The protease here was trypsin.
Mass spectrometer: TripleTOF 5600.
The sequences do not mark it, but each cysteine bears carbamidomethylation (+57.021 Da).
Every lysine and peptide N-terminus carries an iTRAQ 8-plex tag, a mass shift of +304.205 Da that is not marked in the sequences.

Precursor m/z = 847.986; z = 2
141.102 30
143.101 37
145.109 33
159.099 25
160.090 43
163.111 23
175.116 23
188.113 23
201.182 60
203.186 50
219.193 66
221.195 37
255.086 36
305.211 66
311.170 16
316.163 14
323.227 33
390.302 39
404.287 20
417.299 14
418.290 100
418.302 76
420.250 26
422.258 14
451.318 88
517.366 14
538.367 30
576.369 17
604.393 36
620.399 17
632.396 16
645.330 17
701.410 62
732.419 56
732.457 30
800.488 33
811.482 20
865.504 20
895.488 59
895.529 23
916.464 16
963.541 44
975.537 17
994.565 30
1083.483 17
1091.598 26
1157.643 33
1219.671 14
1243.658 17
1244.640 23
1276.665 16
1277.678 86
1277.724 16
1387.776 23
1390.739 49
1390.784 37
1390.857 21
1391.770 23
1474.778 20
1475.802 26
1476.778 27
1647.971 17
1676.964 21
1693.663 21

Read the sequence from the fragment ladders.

Neutral precursor mass: 1693.957 Da, from m/z 847.986 at charge 2+.

y fragments, read from the C-terminus, starting with one water and one proton (19.018):
y1 451.318: +432.300 = K(+304.21)
y3 701.410: +250.092 = a gap that could be S + Y
y4 800.488: +99.078 = V
y5 963.541: +163.053 = Y
y6 1091.598: +128.057 = Q
y7 1277.678: +186.080 = W
Last y ion to MH+: 417.29 = L/I with the terminal +304.21

b ladder from the N-terminus, baseline proton = 1.007:
b1 418.302: +417.295 = L/I with the terminal +304.21
b 895.488: +477.186 = unidentified residues
b 994.565: +99.077 = V
b 1157.643: +163.078 = Y
Step from the final b ion to the whole peptide (MH+ - H2O): 519.31 = unidentified residues

Joining the ladders at b 1157.643 and y 451.318: 87.01 = S

Peptide: IWQYVYSK | calculated mass: 1693.965 Da. Note that the steps do not separate L from I.

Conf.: 0.99
What each peak is:
| m/z | ion |
|---|---|
| 305.21 | whole tag |
| 390.30 | a1 |
| 418.30 | b1 |
| 451.32 | y1 |
| 701.41 | y3 |
| 800.49 | y4 |
| 895.49 | b4 |
| 963.54 | y5 |
| 994.57 | b5 |
| 1091.60 | y6 |
| 1157.64 | b6 |
| 1244.64 | b7 |
| 1277.68 | y7 |